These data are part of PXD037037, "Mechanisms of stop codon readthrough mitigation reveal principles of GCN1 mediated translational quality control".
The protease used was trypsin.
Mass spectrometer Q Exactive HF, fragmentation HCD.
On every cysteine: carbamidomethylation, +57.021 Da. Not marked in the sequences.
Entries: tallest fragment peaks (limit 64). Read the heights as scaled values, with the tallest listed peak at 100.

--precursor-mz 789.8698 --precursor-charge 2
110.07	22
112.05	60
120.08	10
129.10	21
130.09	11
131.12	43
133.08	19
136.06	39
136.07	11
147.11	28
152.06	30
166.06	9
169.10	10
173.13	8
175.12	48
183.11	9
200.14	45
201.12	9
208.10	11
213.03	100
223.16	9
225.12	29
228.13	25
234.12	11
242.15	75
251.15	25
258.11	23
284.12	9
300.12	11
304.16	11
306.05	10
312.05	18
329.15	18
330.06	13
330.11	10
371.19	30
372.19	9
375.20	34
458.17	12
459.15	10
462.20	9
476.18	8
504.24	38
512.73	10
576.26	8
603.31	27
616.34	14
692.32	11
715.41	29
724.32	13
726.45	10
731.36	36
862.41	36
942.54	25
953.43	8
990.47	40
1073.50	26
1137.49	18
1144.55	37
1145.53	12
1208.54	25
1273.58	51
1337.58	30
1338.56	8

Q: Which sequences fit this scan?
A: IQEAM[Oxidation]QMQVEAER
Posterior probability: 99%

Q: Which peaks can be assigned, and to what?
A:
ion	m/z
y1	175.12
b2-NH3	225.12
b2	242.15
y2	304.16
int QEA	329.15
b3	371.19
y3	375.20
int QEAM[Oxidation]	476.18
y4	504.24
y5	603.31
y12-H2O^2	724.32
y6	731.36
y7	862.41
y8	990.47
y9-CH4SO	1073.50
y9	1137.49
y10	1208.54
y11-CH4SO	1273.58
y11	1337.58